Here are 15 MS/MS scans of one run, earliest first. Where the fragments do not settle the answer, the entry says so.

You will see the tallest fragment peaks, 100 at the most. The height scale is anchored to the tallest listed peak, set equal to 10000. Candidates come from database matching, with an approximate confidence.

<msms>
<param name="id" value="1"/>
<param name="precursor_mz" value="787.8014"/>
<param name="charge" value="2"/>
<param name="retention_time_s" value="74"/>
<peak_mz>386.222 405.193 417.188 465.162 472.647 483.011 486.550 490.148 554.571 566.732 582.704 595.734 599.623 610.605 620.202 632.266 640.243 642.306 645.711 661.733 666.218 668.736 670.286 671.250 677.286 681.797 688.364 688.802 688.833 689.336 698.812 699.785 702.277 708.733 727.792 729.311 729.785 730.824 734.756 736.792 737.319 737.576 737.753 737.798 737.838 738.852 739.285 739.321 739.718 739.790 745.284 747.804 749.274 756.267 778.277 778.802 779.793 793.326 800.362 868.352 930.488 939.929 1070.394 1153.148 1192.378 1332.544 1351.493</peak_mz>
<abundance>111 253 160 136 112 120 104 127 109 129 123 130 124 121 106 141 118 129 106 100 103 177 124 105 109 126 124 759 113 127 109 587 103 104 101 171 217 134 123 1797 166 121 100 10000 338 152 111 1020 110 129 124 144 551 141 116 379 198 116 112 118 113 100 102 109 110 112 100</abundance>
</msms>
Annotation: 417.188: y8-H3PO4++; 778.802: precursor-H2O++
ID: SHSSSASS[Phospho]AESQDSK
Est. probability: 10%
Close rivals: S[Phospho]HSSSASSAESQDSK [10%]; SHSSSASSAESQDS[Phospho]K [10%]; SHSSSASSAES[Phospho]QDSK [5%]

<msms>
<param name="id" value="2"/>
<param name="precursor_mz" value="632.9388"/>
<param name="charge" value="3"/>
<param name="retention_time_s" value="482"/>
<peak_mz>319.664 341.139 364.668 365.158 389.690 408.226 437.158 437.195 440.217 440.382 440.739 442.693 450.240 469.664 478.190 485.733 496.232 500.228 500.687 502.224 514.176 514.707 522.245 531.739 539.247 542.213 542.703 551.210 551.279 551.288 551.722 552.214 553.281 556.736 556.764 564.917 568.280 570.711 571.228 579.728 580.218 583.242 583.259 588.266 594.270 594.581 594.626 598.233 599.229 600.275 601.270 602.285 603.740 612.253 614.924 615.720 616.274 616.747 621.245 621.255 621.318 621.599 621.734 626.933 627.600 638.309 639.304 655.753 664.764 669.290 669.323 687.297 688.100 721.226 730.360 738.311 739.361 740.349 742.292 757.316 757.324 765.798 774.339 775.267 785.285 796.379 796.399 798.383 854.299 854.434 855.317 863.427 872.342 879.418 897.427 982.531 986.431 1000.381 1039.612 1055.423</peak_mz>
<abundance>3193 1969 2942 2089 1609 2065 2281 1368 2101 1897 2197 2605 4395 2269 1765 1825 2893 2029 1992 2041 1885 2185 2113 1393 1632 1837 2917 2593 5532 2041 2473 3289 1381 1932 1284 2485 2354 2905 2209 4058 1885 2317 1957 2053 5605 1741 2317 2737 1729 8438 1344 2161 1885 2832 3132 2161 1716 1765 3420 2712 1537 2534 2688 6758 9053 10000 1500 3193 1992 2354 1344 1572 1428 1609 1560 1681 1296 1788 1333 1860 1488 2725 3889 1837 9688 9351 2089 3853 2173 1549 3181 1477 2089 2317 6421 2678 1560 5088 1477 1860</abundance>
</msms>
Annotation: 551.279: y5; 638.309: y6; 319.664: y6++; 739.361: y7; 796.379: y8; 897.427: y9; 556.764: y11++; 600.275: y12++; 785.285: b7; 1000.381: b9; 500.687: b9++; 551.210: b10++; 579.728: b11++; 389.690: y8-H2O++; 879.418: y9-H2O; 440.217: y9-H2O++; 687.297: b7-H3PO4; 774.339: b8-H3PO4; 854.299: b8-H2O; 502.224: b10-H3PO4++; 542.213: b10-H2O++; 542.703: b10-NH3++; 570.711: b11-H2O++; 621.245: b12-H2O++; 621.734: b12-NH3++; 664.764: b13-H2O++; 765.798: b15-H2O++; 626.933: precursor-H2O+++
ID: SRTGS[Phospho]ESSQTGTSTTSSR
Est. probability: 30%
Close rivals: S[Phospho]RTGSESSQTGTSTTSSR [30%]; SRTGSES[Phospho]SQTGTSTTSSR [20%]; SRT[Phospho]GSESSQTGTSTTSSR [10%]

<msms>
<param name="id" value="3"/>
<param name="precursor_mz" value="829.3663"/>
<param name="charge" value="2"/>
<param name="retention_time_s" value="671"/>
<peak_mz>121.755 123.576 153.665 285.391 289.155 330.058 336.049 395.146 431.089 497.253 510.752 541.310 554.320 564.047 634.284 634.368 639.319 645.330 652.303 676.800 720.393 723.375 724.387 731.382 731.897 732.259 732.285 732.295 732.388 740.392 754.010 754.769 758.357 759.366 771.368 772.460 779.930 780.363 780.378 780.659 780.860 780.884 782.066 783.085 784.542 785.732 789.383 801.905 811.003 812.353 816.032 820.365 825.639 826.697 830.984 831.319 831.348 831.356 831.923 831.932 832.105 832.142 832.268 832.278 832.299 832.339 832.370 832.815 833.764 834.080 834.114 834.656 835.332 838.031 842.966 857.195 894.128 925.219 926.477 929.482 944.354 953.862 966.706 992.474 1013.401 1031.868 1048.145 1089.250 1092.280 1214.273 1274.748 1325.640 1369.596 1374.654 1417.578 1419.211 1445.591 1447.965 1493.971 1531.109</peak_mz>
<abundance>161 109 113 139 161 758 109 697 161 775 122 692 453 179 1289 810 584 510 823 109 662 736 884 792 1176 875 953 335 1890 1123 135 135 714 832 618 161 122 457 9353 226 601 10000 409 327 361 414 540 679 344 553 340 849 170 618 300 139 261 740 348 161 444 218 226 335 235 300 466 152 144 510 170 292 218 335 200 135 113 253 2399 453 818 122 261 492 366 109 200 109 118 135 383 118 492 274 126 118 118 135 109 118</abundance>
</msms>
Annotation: 645.330: y6; 926.477: y9; 395.146: b3; 732.259: b5; 1013.401: b8; 634.284: b5-H3PO4; 780.378: precursor-H3PO4++; 820.365: precursor-H2O++; 780.884: precursor-H3PO4++ isotope
ID: ARS[Phospho]RT[Phospho]PPSAPSQSR
Est. probability: 60%

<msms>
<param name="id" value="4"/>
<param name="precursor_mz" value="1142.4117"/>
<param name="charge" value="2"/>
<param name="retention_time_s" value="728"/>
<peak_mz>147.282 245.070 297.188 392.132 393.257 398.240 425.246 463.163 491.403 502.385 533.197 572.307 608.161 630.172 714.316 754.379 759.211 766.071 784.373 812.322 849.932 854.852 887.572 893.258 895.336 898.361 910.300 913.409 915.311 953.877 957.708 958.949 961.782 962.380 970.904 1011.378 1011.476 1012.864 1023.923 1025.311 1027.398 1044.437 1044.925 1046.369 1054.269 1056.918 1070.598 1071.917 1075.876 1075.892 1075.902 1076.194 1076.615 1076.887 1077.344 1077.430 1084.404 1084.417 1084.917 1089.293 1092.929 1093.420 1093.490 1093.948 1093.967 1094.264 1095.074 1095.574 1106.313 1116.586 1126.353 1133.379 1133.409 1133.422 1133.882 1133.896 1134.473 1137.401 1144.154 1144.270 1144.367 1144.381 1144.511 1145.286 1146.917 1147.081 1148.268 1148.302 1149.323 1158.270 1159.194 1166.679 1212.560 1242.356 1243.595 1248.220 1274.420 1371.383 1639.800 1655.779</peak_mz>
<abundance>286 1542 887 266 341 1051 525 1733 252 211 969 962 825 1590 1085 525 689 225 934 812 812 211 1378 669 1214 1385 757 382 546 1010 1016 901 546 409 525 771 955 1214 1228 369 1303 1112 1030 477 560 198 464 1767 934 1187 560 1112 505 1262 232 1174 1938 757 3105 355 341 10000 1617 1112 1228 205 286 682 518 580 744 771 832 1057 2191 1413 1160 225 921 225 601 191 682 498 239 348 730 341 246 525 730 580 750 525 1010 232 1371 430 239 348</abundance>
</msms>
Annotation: 392.132: y3; 463.163: y4; 630.172: y5; 759.211: y6; 1054.269: y8; 1242.356: y10; 1371.383: y11; 297.188: b3; 425.246: b4; 784.373: b7; 913.409: b8; 1011.378: b17++; 1075.892: b18++; 1144.367: y10-H3PO4; 1212.560: b11-H2O; 714.316: b13-H3PO4++; 962.380: b17-H3PO4++; 1093.420: precursor-H3PO4++; 1133.409: precursor-H2O++; 1133.896: precursor-NH3++
ID: KPAQEETEETSS[Phospho]QES[Phospho]AEED
Est. probability: 70%
Close rivals: KPAQEETEETS[Phospho]SQES[Phospho]AEED [20%]; KPAQEETEET[Phospho]SSQES[Phospho]AEED [10%]

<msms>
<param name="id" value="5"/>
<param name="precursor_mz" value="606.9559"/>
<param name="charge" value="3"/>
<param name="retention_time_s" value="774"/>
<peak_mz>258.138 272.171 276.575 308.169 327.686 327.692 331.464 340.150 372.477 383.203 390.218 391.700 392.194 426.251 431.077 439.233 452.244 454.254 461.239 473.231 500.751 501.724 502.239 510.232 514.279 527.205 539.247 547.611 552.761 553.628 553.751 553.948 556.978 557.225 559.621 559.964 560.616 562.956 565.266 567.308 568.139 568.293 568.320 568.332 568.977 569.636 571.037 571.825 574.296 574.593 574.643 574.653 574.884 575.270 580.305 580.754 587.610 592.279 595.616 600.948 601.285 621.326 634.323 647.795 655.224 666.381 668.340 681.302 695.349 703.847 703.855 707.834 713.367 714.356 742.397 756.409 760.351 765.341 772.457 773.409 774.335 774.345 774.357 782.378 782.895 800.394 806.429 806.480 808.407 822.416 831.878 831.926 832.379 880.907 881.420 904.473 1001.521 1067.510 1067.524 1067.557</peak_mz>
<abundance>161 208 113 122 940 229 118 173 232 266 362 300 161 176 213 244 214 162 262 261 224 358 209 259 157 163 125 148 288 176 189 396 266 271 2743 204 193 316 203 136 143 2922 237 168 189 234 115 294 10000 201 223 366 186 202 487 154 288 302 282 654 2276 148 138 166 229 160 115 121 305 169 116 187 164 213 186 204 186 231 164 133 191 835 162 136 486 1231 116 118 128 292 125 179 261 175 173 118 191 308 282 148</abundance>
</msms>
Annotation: 272.171: y2; 327.686: y5++; 510.232: y8++; 553.751: y9++; 647.795: y11++; 831.878: y15++; 713.367: b7; 800.394: b8; 774.345: b14++; 501.724: y8-NH3++; 634.323: y12-H3PO4++; 782.895: y15-H3PO4++; 308.169: b3-NH3; 695.349: b7-H2O; 782.378: b8-H2O; 391.700: b8-H2O++; 1067.510: b11-H3PO4; 765.341: b14-H2O++; 574.296: precursor-H3PO4+++; 600.948: precursor-H2O+++; 601.285: precursor-NH3+++; 383.203: int(PER)
ID: RPAEATSSPTS[Phospho]PERPR
Est. probability: 75%
Close rivals: RPAEATSSPT[Phospho]SPERPR [10%]

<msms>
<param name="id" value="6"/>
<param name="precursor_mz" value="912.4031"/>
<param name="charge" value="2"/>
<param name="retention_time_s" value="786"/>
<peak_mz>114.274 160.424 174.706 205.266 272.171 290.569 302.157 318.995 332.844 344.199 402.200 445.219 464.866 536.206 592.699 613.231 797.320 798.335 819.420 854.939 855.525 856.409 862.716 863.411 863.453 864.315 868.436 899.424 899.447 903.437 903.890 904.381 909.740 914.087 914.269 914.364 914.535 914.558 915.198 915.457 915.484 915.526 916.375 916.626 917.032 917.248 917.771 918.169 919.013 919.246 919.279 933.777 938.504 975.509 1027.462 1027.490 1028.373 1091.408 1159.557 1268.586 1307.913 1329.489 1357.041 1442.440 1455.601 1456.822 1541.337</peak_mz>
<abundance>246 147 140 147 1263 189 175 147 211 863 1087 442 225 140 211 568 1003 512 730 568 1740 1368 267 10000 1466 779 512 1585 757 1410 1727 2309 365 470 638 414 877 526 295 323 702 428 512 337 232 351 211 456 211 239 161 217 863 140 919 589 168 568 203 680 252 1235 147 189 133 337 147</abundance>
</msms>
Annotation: 272.171: y2; 613.231: y5; 797.320: y7; 899.424: b8; 1027.490: b9; 863.411: precursor-H3PO4++; 903.890: precursor-NH3++
ID: ADREVQAEQPSSSS[Phospho]PR
Est. probability: 75%
Close rivals: ADREVQAEQPSS[Phospho]SSPR [5%]; ADREVQAEQPSSS[Phospho]SPR [5%]

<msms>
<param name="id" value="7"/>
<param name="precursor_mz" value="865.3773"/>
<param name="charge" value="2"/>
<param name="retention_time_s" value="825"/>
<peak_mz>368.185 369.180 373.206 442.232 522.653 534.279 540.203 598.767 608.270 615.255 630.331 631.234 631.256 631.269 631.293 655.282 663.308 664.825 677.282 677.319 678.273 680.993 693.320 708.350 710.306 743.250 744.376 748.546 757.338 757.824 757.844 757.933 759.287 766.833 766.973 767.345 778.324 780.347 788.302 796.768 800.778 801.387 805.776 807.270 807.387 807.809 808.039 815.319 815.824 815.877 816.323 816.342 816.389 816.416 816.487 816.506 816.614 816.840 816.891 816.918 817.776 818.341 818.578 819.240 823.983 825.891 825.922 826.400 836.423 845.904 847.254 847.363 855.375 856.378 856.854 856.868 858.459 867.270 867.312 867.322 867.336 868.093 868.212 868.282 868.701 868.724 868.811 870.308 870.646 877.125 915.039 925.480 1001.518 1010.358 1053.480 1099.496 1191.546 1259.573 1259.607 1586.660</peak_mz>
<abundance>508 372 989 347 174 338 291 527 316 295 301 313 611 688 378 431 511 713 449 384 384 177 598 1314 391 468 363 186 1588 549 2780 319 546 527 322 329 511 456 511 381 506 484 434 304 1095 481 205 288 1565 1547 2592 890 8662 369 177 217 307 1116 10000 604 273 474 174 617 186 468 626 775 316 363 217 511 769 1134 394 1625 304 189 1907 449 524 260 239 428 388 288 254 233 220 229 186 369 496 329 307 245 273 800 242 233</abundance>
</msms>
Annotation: 373.206: y3; 540.203: y4; 1099.496: y9; 757.338: y12++; 631.269: b5; 1053.480: b9; 442.232: y4-H3PO4; 788.302: y6-H2O; 807.387: y7-H3PO4; 1001.518: y9-H3PO4; 708.350: y12-H3PO4++; 710.306: b6-H2O; 1259.573: b11-H3PO4; 816.389: precursor-H3PO4++; 856.378: precursor-H2O++; 856.868: precursor-NH3++; 757.844: y12++ isotope
ID: TDEERPPVEHS[Phospho]PEK
Est. probability: 90%
Mass error: +2.6 ppm | Backbone bonds with an ion: 5 of 13

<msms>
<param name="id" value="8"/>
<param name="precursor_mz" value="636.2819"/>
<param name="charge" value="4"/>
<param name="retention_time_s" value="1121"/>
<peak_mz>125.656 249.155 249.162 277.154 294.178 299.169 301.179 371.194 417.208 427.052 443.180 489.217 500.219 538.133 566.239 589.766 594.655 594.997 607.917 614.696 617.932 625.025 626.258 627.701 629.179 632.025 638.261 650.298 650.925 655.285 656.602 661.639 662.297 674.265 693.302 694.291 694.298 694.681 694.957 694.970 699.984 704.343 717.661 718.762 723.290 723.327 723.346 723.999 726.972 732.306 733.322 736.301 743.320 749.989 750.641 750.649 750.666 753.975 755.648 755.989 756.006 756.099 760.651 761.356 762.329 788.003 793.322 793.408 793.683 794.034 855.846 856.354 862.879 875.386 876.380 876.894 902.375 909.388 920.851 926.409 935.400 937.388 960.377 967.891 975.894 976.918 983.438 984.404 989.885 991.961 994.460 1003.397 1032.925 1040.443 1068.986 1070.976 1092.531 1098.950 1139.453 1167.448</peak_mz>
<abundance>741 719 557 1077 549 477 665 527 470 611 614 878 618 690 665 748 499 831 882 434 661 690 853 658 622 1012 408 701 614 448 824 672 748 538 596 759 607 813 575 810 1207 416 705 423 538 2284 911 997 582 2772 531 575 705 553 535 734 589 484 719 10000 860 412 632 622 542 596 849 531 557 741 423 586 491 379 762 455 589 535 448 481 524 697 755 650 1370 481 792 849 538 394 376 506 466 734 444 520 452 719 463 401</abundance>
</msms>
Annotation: 693.302: y6; 723.290: y13++; 855.846: y15++; 984.404: y17++; 656.602: y17+++; 694.291: y18+++; 755.989: y20+++; 793.683: y21+++; 277.154: b2; 732.306: b19+++; 762.329: y7-H3PO4; 876.380: y8-H3PO4; 935.400: y17-H3PO4++; 975.894: y17-NH3++; 991.961: y18-H3PO4++; 249.162: a2; 632.025: precursor-NH3++++; 299.169: int(LAN); 371.194: int(IEQ); 856.354: y15++ isotope
ID: YLANIEQQHGNSGRNS[Phospho]ESESNK
Est. probability: 45%
Close rivals: YLANIEQQHGNSGRNSESES[Phospho]NK [20%]; YLANIEQQHGNSGRNSES[Phospho]ESNK [10%]; YLANIEQQHGNS[Phospho]GRNSESESNK [10%]

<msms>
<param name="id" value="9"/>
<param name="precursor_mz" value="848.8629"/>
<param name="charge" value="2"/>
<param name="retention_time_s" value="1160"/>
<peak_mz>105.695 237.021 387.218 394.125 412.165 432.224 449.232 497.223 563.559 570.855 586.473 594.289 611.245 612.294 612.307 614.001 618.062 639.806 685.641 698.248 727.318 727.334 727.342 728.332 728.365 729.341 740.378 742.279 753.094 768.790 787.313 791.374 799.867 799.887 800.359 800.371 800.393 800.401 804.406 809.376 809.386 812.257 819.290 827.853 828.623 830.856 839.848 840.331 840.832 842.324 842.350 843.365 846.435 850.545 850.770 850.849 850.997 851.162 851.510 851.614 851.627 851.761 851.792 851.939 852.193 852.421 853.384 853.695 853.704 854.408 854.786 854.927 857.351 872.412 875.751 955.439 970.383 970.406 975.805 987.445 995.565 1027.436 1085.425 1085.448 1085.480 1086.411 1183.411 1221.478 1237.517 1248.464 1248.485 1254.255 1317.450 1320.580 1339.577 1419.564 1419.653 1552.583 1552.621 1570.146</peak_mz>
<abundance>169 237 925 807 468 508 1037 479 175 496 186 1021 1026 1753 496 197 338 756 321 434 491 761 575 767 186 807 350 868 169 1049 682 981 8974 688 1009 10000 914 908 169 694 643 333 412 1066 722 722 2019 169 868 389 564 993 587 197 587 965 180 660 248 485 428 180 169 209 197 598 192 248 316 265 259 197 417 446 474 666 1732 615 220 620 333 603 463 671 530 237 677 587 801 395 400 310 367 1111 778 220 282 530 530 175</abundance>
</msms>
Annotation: 449.232: y4; 612.294: y5; 727.318: y6; 842.350: y7; 955.439: y8; 432.224: b4; 742.279: b6; 970.383: b8; 1085.425: b9; 1248.485: b10; 594.289: y5-H2O; 1248.464: y10-NH3; 872.412: b8-H3PO4; 987.445: b9-H3PO4; 1237.517: b11-H3PO4; 799.867: precursor-H3PO4++; 839.848: precursor-H2O++; 840.331: precursor-NH3++; 394.125: int(DDY); 800.371: precursor-H3PO4++ isotope
ID: SRSTT[Phospho]ELDDYSTNK
Est. probability: 50%
Close rivals: S[Phospho]RSTTELDDYSTNK [30%]; SRS[Phospho]TTELDDYSTNK [10%]; SRST[Phospho]TELDDYSTNK [5%]

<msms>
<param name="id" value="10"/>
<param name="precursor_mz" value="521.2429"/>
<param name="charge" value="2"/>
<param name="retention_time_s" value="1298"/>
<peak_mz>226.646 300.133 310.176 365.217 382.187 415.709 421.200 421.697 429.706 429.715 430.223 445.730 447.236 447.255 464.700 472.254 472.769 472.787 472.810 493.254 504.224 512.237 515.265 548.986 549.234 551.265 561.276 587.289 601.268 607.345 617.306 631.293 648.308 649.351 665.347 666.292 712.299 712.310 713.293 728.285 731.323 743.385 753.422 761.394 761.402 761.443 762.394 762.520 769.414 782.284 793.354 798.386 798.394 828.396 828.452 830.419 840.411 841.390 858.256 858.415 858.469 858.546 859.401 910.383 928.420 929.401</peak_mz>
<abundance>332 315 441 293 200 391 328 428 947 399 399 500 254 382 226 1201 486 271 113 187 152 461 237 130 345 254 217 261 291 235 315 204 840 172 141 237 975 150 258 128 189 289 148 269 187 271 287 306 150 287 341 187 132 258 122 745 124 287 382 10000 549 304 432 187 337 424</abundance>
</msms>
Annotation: 310.176: y2; 447.236: y3; 561.276: y4; 648.308: y5; 761.394: y6; 464.700: y7++; 743.385: y6-H2O; 830.419: y7-H3PO4; 910.383: y7-H2O; 415.709: y7-H3PO4++; 472.254: precursor-H3PO4++; 512.237: precursor-H2O++
ID: IS[Phospho]LSNHYK
Est. probability: 99%
Mass error: +2.0 ppm | Backbone bonds with an ion: 6 of 7

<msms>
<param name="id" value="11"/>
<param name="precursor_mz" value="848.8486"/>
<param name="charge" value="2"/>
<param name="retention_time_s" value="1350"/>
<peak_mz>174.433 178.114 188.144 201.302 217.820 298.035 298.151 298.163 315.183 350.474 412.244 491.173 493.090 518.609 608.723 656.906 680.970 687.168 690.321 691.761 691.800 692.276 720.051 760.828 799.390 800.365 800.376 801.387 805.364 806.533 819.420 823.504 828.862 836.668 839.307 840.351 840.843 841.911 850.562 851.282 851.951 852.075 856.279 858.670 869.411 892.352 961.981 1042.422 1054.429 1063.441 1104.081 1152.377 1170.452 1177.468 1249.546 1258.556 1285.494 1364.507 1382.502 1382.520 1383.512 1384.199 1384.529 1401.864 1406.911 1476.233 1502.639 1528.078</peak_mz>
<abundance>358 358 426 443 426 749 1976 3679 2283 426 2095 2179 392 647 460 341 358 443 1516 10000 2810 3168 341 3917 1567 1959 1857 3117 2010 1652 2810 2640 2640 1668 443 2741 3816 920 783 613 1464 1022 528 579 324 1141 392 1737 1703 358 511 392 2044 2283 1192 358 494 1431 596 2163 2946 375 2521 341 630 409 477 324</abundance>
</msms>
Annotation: 892.352: y8; 1170.452: y10; 1285.494: y11; 1382.520: y12; 691.761: y12++; 315.183: b2; 412.244: b3; 690.321: b5; 805.364: b6; 1364.507: y12-H2O; 298.151: b2-NH3; 840.351: precursor-NH3++; 1383.512: y12 isotope
ID: WKPDYDSAASEY[Phospho]GK
Est. probability: 90%
Mass error: +0.5 ppm | Backbone bonds with an ion: 5 of 13

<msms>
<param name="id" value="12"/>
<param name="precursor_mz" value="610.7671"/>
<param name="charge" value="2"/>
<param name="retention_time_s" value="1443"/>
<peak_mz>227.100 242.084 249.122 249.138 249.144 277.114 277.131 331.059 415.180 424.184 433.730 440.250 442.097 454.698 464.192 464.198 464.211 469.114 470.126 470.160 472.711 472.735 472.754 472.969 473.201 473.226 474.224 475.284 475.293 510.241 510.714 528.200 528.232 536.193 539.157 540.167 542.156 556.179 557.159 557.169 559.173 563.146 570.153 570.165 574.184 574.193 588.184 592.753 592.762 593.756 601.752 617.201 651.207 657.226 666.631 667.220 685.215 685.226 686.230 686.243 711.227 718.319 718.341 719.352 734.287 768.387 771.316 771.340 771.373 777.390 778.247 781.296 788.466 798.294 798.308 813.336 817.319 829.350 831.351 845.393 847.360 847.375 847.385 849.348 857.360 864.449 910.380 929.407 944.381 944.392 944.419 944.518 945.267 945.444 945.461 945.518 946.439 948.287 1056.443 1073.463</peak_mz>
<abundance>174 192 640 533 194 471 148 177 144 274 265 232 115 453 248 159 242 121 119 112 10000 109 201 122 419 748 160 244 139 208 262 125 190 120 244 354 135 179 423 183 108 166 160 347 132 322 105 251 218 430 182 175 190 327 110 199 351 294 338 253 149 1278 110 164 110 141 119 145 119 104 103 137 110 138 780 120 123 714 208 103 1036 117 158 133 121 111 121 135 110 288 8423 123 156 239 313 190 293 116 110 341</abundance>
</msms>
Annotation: 475.284: y4; 718.319: y5; 847.360: y6; 424.184: y6++; 944.419: y7; 472.711: y7++; 1073.463: y8; 277.114: b2; 829.350: y6-H2O; 415.180: y6-H2O++; 464.198: y7-NH3++; 1056.443: y8-NH3; 528.232: y8-H2O++; 249.122: a2; 601.752: precursor-H2O++; 557.169: int(PEY[Phospho]S); 685.226: int(PEY[Phospho]SQ); 798.308: int(PEY[Phospho]SQI)
ID: FEPEY[Phospho]SQIK
Est. probability: 99%
Mass error: +2.8 ppm | Backbone bonds with an ion: 5 of 8

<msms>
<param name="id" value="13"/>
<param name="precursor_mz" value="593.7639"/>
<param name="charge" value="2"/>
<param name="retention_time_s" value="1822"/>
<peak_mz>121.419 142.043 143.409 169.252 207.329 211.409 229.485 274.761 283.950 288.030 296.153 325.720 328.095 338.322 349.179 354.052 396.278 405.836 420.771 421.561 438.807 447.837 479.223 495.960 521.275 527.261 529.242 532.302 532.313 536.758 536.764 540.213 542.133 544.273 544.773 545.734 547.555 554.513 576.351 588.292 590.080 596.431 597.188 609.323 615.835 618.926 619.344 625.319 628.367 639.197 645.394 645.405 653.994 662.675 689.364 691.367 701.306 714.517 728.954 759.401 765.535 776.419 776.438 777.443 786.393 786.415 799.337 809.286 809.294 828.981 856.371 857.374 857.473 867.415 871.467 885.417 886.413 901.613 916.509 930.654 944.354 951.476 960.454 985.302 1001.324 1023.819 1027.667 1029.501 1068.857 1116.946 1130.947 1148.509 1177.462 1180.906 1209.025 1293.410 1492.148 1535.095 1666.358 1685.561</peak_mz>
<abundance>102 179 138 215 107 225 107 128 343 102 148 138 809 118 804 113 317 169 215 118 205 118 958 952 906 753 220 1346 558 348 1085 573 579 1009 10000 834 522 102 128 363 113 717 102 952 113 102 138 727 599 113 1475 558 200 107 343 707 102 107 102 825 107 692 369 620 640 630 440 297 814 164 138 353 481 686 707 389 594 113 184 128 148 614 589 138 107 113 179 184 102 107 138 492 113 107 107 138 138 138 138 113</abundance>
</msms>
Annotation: 532.313: y5; 645.394: y6; 776.438: y7; 542.133: b4; 628.367: y6-NH3; 759.401: y7-NH3; 885.417: b8-H3PO4; 544.773: precursor-H3PO4++
ID: S[Phospho]NEMITNLGK
Est. probability: 90%
Mass error: +2.7 ppm | Backbone bonds with an ion: 3 of 9

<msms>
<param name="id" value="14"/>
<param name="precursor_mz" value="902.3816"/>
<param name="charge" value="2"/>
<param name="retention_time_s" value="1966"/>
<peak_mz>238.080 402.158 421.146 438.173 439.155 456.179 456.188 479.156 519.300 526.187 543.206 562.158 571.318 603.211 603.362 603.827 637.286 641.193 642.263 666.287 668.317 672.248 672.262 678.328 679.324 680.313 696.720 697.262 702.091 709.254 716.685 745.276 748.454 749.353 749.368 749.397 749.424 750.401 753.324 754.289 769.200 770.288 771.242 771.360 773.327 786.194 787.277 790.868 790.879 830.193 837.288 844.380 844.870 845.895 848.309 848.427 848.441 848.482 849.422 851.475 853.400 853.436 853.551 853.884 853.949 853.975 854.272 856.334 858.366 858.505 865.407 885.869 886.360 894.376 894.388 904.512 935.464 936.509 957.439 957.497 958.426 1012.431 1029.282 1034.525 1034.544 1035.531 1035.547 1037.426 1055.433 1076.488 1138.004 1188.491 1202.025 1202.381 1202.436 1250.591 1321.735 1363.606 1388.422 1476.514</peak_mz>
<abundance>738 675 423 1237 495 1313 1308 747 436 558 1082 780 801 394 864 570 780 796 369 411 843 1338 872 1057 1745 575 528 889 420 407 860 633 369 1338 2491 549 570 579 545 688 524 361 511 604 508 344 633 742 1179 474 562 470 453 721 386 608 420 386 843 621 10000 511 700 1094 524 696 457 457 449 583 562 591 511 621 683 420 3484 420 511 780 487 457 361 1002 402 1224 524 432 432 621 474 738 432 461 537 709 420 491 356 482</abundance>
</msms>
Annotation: 678.328: y5; 749.368: y6; 848.427: y7; 935.464: y8; 1034.525: y9; 1250.591: y11; 641.193: b7; 456.188: b6-H3PO4; 543.206: b7-H3PO4; 672.262: b8-H3PO4; 858.366: b10-H3PO4; 957.439: b11-H3PO4; 1188.491: b13-H3PO4; 853.400: precursor-H3PO4++; 1035.531: y9 isotope
ID: GSS[Phospho]GNASEVSVAC[Carbamidomethyl]LTER
Est. probability: 60%
Close rivals: GS[Phospho]SGNASEVSVAC[Carbamidomethyl]LTER [30%]; GSSGNAS[Phospho]EVSVAC[Carbamidomethyl]LTER [10%]

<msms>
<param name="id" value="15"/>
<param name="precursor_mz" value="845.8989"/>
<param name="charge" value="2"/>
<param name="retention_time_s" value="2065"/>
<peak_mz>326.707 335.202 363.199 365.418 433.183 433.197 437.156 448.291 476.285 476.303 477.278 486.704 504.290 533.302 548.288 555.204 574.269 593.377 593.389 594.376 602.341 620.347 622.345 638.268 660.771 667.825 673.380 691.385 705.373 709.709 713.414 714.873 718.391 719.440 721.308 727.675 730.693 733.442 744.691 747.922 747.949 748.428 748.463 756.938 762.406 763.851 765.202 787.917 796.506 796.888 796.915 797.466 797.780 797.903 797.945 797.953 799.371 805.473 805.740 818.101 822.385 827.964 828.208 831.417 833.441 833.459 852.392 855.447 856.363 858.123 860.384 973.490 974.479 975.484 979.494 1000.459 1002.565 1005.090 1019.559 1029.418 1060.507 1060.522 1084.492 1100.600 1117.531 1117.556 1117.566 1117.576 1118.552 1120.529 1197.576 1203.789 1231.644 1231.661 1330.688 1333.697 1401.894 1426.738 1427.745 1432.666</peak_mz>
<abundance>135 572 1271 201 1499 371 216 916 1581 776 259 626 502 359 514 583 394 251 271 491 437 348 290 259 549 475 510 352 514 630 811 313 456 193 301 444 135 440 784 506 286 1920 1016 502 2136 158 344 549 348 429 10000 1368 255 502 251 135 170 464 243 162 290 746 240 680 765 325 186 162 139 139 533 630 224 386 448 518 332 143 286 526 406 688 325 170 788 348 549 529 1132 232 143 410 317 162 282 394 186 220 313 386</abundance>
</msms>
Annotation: 593.377: y5; 831.417: y7; 973.490: y9; 1060.522: y10; 1117.531: y11; 1426.738: y14; 762.406: y15++; 574.269: b5; 860.384: b9; 733.442: y7-H3PO4; 1019.559: y11-H3PO4; 705.373: y14-NH3++; 713.414: y15-H3PO4++; 363.199: b4-H3PO4; 476.285: b5-H3PO4; 533.302: b6-H3PO4; 620.347: b7-H3PO4; 691.385: b8-H3PO4; 833.459: b10-H3PO4; 1000.459: b11-H3PO4; 763.851: b15-H2O++; 796.915: precursor-H3PO4++; 1427.745: y14 isotope
ID: S[Phospho]PPVLGSAAAS[Phospho]PVHLK
Est. probability: 90%
Mass error: -3.5 ppm | Backbone bonds with an ion: 7 of 15

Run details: Sample species: Homo sapiens. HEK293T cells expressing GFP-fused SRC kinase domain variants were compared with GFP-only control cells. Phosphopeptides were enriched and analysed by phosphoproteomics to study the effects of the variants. Recorded for this sample: strain: HEK293T; material: cell lysate; extract: TiO2 phosphopeptide enrichment. Peptides were produced with trypsin as the protease.